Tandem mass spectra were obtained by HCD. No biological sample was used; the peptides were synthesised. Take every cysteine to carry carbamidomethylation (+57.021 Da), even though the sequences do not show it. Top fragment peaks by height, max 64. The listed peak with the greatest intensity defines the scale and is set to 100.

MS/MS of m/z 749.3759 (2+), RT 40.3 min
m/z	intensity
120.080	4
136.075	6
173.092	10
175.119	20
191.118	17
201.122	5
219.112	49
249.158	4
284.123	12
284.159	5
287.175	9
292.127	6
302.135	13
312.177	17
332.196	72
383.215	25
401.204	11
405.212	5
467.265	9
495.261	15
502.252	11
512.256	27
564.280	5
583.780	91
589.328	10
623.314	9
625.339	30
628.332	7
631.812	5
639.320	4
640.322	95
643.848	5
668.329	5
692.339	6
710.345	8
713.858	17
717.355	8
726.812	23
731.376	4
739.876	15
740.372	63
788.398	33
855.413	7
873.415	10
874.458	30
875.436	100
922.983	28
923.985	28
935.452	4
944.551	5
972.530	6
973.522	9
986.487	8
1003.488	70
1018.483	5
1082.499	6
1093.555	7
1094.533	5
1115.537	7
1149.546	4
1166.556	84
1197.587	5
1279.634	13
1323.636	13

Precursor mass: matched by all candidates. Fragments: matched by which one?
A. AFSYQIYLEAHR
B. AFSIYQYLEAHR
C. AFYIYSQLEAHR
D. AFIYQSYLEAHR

(D)
Matched b and y ion counts: 15 for A, 15 for B, 16 for C and 23 for D.

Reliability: 0.99
Interpreted peaks: imm(F) (120.08) | imm(Y) (136.08) | y1 (175.12) | a2 (191.12) | b2 (219.11) | int YQ (292.13) | y2 (312.18) | b3 (332.20) | y3 (383.22) | int IYQ (405.21) | a4 (467.27) | b4 (495.26) | y8^2 (502.25) | y4 (512.26) | y9^2 (583.78) | b5 (623.31) | y5 (625.34) | y10-NH3^2 (631.81) | y10^2 (640.32) | b6-H2O (692.34) | b6 (710.35) | y11^2 (713.86) | precursor-H2O^2 (740.37) | y6 (788.40) | b7-H2O (855.41) | b7 (873.42) | y7 (875.44) | b8 (986.49) | y8 (1003.49) | b9 (1115.54) | y9-NH3 (1149.55) | y9 (1166.56) | y10 (1279.63) | b11 (1323.64)